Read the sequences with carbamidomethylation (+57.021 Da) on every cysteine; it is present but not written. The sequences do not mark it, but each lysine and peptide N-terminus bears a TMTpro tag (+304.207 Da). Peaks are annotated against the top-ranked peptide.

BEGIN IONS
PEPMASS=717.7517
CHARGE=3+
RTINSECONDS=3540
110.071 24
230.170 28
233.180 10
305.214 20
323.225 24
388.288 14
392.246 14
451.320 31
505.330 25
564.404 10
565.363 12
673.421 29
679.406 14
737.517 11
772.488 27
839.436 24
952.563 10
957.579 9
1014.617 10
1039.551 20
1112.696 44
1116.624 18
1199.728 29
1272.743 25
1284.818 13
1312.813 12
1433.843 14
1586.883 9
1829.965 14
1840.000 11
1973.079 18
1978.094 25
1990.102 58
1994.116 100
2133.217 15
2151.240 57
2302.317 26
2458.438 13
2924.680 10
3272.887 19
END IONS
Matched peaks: 305.214 whole tag, 451.320 y1, 565.363 y2, 679.406 y3, 737.517 b1, 839.436 y4, 1039.551 y6, 1112.696 b4, 1199.728 b5, 1284.818 a6, 1312.813 b6, 1586.883 b8, 2151.240 precursor
Peptide call: KLFDSICNNK, 0.99
Chemical formula: C77[13C]21H162N18[15N]6O26S
Calculated monoisotopic mass: 2150.2339 Da
Share of listed intensity explained: 33%
Backbone bonds with an ion: 7 of 9
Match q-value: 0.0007
Neutral mass: 2150.233 Da
Specificity: one end was not made by the enzyme
Order not shown by the fragments: L2-D4

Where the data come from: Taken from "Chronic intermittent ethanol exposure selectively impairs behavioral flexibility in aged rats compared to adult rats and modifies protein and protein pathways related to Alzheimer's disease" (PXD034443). The sample was prepared from Rattus norvegicus. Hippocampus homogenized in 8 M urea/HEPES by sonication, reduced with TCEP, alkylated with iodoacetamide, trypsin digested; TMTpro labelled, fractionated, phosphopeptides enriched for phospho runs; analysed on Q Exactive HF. Sample conditions: material: hippocampus; time: young adult (8 weeks old at start); tmt mix: ethanol gavage and water gavage rats; fraction: 20. Protease: trypsin. Spectra were acquired on Q Exactive HF.